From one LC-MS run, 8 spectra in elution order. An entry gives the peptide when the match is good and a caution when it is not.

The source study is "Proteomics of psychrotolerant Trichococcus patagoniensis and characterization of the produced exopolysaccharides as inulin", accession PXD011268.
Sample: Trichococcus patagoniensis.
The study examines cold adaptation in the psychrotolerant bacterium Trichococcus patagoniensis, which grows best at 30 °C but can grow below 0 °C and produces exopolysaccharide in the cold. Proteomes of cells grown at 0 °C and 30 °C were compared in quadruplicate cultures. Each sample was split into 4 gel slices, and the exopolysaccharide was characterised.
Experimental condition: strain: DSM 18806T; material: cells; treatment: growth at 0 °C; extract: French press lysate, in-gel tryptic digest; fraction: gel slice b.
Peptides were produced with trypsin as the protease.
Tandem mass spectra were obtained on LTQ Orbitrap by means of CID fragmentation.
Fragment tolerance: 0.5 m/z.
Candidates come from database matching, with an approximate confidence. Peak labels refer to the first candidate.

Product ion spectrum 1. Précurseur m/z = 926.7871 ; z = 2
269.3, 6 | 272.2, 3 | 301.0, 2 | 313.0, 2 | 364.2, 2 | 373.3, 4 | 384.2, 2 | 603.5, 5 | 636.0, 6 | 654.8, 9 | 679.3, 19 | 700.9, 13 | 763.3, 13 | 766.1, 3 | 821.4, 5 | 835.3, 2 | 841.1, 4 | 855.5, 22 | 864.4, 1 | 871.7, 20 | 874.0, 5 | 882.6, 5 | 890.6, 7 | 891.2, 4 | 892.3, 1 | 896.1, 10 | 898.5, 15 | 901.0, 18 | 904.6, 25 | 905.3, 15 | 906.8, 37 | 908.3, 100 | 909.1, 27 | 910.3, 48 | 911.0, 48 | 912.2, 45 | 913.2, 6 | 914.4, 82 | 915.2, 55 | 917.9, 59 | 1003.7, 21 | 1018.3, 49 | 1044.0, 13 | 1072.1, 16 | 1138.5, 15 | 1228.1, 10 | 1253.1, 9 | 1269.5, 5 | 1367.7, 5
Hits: unidentified

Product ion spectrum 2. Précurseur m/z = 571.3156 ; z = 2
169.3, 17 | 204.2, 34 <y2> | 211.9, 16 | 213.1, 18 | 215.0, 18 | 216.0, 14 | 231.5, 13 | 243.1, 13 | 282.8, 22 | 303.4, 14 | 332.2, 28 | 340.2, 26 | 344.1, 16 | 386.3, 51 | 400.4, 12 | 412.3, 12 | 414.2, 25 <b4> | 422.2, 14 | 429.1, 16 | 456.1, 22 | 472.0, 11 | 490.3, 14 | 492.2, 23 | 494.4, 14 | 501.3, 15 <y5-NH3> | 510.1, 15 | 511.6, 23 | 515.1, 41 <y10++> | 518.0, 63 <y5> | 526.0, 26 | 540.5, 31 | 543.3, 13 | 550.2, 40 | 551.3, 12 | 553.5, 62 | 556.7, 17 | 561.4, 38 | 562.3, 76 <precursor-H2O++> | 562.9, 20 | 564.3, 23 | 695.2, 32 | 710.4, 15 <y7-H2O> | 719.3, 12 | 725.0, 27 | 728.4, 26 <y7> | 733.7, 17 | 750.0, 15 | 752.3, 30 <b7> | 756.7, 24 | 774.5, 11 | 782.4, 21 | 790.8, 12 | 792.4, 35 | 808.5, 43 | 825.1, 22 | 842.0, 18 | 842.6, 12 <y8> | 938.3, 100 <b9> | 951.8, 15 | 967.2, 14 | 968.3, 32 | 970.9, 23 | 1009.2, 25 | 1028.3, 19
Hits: {"IGENPLKADGK": "80%"}

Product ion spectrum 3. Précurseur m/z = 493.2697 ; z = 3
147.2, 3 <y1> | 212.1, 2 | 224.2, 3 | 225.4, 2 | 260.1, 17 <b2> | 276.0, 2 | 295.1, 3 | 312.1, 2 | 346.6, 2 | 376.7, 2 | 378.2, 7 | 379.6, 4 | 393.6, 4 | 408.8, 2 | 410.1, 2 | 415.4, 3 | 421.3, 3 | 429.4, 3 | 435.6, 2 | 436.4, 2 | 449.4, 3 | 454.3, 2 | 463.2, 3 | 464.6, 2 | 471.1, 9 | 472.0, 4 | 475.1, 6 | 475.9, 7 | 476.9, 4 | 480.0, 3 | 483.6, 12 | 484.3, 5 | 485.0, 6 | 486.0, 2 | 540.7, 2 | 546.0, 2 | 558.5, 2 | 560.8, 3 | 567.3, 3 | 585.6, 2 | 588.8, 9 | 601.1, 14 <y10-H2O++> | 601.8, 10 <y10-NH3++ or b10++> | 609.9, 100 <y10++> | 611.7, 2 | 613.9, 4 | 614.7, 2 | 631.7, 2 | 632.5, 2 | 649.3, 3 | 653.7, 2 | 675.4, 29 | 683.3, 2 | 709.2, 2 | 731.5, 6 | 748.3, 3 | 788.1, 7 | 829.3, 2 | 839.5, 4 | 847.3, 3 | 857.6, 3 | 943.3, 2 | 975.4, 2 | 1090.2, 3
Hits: {"MQM[Oxidation]QQKVIAEKK": "30%"}

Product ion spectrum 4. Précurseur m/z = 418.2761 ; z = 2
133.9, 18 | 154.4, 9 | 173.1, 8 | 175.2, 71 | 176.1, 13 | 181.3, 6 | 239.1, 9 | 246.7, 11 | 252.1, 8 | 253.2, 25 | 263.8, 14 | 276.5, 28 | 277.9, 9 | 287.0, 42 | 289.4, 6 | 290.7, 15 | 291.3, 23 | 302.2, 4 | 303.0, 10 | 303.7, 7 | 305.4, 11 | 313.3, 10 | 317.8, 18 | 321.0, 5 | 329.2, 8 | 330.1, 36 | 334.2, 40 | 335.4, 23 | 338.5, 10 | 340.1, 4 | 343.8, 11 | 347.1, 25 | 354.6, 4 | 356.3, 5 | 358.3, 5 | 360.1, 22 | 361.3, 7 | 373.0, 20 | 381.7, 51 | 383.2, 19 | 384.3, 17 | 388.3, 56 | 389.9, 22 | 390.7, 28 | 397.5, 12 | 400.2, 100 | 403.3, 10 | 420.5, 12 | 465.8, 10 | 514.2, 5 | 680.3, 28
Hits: no peptide assigned

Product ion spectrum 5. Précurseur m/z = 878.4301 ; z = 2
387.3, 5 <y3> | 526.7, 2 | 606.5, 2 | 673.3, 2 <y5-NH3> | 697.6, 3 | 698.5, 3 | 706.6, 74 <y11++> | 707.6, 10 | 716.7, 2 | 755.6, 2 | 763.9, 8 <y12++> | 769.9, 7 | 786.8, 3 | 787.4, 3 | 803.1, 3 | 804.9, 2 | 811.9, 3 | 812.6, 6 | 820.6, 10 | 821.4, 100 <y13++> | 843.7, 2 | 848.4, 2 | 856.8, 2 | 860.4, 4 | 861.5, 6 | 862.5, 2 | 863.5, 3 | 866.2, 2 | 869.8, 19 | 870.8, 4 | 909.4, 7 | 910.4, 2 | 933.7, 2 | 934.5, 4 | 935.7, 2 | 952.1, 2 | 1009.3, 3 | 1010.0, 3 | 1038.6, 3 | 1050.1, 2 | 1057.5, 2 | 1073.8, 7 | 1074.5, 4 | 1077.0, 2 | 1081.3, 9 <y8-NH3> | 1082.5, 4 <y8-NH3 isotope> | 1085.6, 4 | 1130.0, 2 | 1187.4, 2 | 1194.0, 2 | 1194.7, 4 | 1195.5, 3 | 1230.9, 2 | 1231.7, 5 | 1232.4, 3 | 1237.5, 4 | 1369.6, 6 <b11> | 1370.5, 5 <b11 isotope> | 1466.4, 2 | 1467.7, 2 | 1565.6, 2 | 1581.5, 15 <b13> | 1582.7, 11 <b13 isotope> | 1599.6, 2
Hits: {"DNDSIIFFNFRPDR": "99%"}
Modified residues: none | Molecular formula: C79H114N22O24 | Explained intensity: 55% | Backbone bonds with an ion: 5 of 13 | Order not shown by the fragments: S4-R11, P12-D13

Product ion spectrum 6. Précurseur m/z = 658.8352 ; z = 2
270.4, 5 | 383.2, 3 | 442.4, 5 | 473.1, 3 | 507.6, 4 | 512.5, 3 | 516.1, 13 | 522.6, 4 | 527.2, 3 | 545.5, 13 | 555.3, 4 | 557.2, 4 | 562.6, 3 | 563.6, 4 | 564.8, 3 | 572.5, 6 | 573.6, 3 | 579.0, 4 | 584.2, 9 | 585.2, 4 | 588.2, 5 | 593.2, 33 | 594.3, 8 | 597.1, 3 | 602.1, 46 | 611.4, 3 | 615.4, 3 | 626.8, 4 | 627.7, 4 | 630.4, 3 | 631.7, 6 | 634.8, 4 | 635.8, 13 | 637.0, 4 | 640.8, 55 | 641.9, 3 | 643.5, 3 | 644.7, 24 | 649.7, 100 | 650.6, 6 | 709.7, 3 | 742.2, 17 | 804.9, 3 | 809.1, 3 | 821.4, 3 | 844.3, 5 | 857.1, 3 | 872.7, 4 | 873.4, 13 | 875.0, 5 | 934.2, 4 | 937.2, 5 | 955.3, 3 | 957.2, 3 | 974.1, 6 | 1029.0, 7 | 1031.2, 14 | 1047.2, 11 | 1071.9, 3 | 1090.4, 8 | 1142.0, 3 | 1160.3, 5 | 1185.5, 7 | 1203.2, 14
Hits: no peptide assigned

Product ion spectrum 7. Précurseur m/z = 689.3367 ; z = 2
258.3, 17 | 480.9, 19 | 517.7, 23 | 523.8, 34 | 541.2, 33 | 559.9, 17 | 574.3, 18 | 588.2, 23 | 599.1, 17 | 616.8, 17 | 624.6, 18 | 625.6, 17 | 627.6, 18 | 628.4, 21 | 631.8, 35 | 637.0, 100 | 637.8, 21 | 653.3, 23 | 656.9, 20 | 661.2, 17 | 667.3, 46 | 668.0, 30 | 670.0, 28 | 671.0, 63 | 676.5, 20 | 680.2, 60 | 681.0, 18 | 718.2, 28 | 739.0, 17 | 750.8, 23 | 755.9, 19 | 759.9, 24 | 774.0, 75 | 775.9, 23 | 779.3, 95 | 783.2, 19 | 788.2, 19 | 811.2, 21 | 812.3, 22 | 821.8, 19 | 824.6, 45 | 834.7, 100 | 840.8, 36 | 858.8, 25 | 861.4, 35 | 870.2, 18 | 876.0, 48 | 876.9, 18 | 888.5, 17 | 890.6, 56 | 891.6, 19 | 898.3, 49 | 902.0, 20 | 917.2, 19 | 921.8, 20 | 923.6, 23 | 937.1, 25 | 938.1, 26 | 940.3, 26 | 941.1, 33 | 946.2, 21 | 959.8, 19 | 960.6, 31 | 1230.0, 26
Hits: unassigned

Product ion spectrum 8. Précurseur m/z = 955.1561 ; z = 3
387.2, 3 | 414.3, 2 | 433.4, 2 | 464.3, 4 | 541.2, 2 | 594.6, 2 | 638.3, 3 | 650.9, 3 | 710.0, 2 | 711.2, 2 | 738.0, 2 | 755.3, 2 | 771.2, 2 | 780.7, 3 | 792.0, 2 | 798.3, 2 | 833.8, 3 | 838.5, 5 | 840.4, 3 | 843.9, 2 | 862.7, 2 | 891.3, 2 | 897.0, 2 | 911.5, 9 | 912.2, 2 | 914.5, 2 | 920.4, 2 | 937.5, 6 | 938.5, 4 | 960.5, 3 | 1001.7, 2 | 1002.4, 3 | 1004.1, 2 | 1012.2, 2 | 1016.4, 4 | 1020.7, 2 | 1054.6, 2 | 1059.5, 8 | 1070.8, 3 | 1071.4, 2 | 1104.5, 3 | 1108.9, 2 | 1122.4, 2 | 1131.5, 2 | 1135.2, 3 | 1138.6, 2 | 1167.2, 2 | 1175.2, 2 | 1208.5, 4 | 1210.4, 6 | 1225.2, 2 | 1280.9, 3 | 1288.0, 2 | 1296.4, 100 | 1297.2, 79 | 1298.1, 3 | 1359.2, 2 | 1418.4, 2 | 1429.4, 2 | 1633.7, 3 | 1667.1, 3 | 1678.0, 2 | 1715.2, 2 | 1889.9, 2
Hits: unknown